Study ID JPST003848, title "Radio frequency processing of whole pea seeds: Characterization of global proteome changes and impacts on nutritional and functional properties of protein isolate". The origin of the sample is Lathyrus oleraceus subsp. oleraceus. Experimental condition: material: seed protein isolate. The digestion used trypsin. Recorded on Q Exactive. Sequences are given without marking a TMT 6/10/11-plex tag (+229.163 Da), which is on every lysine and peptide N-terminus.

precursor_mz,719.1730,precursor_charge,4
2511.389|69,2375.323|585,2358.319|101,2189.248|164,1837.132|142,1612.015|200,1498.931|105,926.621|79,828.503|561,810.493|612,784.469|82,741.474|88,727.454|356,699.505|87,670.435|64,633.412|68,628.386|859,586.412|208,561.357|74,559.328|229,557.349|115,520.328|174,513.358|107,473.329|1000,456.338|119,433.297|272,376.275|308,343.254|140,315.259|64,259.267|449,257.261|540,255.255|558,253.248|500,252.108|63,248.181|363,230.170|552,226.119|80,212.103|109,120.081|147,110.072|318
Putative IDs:
- LLGDVTIANGGVM(ox)PNIHNLLLPK, probability 98%
Mods: oxidation on M13 | Molecular formula: C124[13C]8H223N31[15N]2O35S | Calculated mass: 2872.6614 Da | Precursor error: +0.5 ppm | Bond coverage: 10 of 22 | Order not fixed by the main ion series: I7-H17, N18-L20
Ions assigned:
* 110.07 = H immonium
* 212.10 = internal-PN
* 230.17 = tag ion
* 252.11 = internal-HN
* 315.26 = a1
* 343.25 = b1
* 376.28 = y1
* 456.34 = b2
* 473.33 = y2
* 513.36 = b3
* 586.41 = y3
* 628.39 = b4
* 727.45 = b5
* 810.49 = b6-H2O
* 828.50 = b6
* 926.62 = y6